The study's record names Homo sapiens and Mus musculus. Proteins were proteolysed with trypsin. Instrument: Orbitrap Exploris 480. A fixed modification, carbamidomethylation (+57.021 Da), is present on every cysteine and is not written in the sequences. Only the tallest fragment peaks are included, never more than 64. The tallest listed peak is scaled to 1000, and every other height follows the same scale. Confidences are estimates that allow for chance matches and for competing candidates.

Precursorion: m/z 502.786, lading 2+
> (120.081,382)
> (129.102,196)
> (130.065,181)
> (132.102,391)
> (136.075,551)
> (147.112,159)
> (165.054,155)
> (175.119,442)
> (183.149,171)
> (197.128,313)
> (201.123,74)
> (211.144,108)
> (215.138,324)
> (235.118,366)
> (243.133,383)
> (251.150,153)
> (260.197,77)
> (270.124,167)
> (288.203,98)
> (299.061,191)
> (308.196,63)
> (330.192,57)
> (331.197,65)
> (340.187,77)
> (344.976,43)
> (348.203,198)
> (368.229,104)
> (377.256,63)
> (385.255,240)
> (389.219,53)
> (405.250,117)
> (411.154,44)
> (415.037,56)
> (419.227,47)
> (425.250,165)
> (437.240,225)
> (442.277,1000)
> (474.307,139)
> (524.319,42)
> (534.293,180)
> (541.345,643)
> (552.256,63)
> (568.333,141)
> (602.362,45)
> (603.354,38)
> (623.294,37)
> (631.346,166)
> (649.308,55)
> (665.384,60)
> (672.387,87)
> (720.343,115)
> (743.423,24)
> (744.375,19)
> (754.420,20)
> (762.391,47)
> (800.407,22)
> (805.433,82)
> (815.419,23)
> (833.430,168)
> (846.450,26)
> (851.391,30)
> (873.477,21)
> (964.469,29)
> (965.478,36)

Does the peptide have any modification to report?
No.

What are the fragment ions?
y1 at 132.102 | y5 at 568.333 | y6 at 665.384 | b2 at 243.133 | b3 at 340.187 | b4 at 437.240 | b5 at 534.293 | b6 at 631.346 | b8 at 873.477 | b4-H2O at 419.227 | a2 at 215.138 | a6 at 603.354 | int LPP at 308.196 | int PPPP at 389.219 | int LPPP at 405.250

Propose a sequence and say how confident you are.
ELPPPPLEL [0.98]